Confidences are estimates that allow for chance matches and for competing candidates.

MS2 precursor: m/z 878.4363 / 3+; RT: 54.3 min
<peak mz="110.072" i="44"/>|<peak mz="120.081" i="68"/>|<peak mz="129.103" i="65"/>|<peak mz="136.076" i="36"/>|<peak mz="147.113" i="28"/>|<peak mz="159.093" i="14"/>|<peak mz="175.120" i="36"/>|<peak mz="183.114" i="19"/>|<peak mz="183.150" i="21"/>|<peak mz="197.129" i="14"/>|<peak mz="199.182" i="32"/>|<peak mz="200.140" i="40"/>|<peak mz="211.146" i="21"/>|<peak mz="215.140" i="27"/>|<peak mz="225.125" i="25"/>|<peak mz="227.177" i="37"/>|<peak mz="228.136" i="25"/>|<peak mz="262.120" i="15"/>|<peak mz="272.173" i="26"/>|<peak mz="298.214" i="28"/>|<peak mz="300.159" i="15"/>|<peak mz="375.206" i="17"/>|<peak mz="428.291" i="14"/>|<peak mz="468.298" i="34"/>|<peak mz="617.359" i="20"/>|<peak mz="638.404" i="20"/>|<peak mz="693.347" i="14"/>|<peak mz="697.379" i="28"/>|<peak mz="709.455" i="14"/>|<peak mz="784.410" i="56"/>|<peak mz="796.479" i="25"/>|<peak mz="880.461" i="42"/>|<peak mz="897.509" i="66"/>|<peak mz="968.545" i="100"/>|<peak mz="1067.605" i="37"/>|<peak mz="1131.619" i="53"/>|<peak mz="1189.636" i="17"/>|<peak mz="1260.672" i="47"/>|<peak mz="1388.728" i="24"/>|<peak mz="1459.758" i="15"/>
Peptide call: QVFSTQM(ox)GLSDQDIVALSGGHTLGR (high)
PTMs: oxidation on M7
Chemical formula: C111H181N33O39S
Share of listed intensity explained: 27%
Bond coverage: 6 of 24
Order taken from the database: Q1-V2, S4-I14, V15-L17, G19-G24
Peak assignments: y1 (175.12), y7 (697.38), y8 (784.41), y11 (1067.61), b2 (228.14), b3 (375.21), a2 (200.14), immonium H (110.07), immonium F (120.08)

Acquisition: Proteolysis: trypsin. Peptide fragmentation: HCD.